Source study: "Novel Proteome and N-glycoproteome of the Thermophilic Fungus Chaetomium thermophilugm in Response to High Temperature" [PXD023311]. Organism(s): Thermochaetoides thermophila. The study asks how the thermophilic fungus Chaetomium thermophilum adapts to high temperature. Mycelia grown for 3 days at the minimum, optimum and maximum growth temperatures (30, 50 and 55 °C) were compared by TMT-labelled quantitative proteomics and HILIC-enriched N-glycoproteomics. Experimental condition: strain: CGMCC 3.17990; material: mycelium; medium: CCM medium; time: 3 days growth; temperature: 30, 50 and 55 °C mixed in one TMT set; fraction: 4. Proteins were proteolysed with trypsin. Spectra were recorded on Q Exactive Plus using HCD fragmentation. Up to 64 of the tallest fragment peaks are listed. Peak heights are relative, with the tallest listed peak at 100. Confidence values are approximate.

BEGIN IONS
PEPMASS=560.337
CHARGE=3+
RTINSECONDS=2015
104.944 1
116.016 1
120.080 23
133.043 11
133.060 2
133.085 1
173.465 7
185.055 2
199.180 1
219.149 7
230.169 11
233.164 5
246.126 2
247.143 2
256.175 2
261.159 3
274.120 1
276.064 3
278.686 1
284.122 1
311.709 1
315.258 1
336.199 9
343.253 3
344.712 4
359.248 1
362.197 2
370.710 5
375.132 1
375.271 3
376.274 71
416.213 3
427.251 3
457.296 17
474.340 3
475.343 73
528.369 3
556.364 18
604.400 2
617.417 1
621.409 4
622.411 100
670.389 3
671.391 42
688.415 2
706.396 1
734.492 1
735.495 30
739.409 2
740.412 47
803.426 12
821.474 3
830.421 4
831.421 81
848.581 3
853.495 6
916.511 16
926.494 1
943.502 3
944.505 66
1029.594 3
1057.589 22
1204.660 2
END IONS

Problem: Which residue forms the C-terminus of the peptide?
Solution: That is lysine (K).

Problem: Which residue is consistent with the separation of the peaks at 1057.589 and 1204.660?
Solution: A gap of 147.071 fits phenylalanine (F), residue mass 147.068.

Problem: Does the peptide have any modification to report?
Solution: Yes. Present: a TMT 6/10/11-plex tag on the N-terminus, carbamidomethylation on C5 and a TMT 6/10/11-plex tag on K10.

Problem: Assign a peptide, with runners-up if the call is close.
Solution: (tmt)-LNVDC(cam)LLFVK(tmt), very strong

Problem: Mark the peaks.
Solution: {"376.274": "y1+", "475.343": "y2+", "622.411": "y3+", "311.709": "y3++", "735.495": "y4+", "848.581": "y5+", "343.253": "b1+", "457.296": "b2+", "556.364": "b3+", "671.391": "b4+", "831.421": "b5+", "944.505": "b6+", "1057.589": "b7+", "1204.660": "b8+", "359.248": "y1-NH3+", "604.400": "y3-H2O+", "926.494": "b6-H2O+", "315.258": "a1+", "528.369": "a3+", "803.426": "a5+", "916.511": "a6+", "1029.594": "a7+", "219.149": "internal FV-CO", "233.164": "internal LF-CO", "246.126": "internal C(cam)L-CO", "247.143": "internal FV", "261.159": "internal LF", "274.120": "internal C(cam)L", "276.064": "internal DC(cam)", "375.132": "internal VDC(cam)", "120.080": "immonium F", "133.043": "immonium C(cam)", "230.169": "whole tag"}